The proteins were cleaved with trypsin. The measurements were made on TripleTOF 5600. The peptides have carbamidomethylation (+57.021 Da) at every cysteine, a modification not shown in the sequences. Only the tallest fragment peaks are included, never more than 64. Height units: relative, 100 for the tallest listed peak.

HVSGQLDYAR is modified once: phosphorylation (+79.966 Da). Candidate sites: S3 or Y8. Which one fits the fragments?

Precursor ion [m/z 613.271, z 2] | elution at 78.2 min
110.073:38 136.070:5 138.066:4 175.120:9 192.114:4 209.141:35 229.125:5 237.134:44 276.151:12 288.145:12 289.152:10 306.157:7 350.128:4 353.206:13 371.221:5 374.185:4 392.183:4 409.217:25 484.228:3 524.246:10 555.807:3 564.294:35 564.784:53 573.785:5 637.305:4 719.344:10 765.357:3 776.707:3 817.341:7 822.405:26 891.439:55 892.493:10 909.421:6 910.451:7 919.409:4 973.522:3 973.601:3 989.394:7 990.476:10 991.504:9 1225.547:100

site: S3 | peptide: HVS(+79.97)GQLDYAR. Agreement with y3 at 409.217, y4 at 524.246 and y7 at 822.405 is found for S3 but not for Y8.

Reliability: 99%
Fragment matches: 110.07 immonium H, 175.12 y1, 209.14 a2, 237.13 b2, 306.16 b3-H3PO4, 392.18 int LDY, 409.22 y3, 524.25 y4, 719.34 b7-H3PO4, 822.41 y7, 891.44 y8-H3PO4, 989.39 y8